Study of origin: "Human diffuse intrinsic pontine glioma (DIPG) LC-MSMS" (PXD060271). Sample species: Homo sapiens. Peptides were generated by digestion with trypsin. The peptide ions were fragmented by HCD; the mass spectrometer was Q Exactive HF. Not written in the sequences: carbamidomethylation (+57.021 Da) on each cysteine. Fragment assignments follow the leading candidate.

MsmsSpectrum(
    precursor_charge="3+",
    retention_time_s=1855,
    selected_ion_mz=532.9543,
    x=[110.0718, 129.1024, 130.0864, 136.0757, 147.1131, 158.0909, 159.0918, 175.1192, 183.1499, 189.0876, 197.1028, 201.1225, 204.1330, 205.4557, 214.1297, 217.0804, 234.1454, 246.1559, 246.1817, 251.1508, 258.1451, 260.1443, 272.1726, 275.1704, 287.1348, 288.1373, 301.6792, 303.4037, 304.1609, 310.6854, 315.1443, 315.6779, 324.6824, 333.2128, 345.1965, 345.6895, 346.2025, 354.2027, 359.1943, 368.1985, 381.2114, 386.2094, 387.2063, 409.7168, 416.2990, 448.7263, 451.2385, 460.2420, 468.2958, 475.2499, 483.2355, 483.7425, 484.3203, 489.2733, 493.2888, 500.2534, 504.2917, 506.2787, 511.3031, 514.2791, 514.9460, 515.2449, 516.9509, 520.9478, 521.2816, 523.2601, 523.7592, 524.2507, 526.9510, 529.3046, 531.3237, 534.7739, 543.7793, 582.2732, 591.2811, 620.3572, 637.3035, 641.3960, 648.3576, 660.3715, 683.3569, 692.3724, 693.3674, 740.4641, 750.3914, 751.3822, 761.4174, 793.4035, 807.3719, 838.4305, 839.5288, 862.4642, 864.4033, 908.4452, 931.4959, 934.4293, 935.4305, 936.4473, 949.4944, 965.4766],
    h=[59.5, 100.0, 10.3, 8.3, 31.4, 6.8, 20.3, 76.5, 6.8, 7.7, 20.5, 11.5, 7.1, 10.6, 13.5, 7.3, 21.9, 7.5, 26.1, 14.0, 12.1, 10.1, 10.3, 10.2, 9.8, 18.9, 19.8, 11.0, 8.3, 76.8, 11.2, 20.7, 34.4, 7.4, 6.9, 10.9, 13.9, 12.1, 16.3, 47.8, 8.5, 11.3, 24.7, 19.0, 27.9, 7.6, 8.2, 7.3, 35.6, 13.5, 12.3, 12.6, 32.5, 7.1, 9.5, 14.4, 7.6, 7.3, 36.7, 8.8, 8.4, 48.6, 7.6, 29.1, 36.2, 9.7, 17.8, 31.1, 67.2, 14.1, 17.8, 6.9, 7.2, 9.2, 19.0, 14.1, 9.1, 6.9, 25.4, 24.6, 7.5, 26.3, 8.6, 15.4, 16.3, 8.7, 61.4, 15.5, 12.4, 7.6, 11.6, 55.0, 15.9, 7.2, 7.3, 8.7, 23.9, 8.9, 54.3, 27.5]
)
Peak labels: 175.1192 -> y1, 526.9510 -> precursor-H2O 3+, 761.4174 -> y6, 110.0718 -> Imm-H, 862.4642 -> y7, 949.4944 -> y8, 368.1985 -> b7 2+, 511.3031 -> b5, 324.6824 -> b6 2+, 416.2990 -> y3, 648.3576 -> b6, 660.3715 -> y5, 315.6779 -> b6-H2O 2+, 197.1028 -> b2-NH3, 409.7168 -> b8-H2O 2+, 591.2811 -> b11 2+, 531.3237 -> y4, 359.1943 -> b7-H2O 2+, 475.2499 -> y8 2+, 214.1297 -> b2, 201.1225 -> int IS, 493.2888 -> b5-H2O, 582.2732 -> b11-H2O 2+, 381.2114 -> y6 2+, 189.0876 -> int ST, 683.3569 -> y12-H2O 2+, 460.2420 -> b9-H2O 2+, 543.7793 -> y9 2+, 534.7739 -> y9-H2O 2+, 158.0909 -> y1-NH3
Proposed sequence: GRPISHSTTEDLKR
Posterior probability: 99%
Modified residues: none; Bonds covered: 9 of 13; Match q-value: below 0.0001; From protein: ESF1 homolog (ESF1, Q9H501); Position in protein: 57-70; Organism: Homo sapiens; Observed mass: 1595.841 Da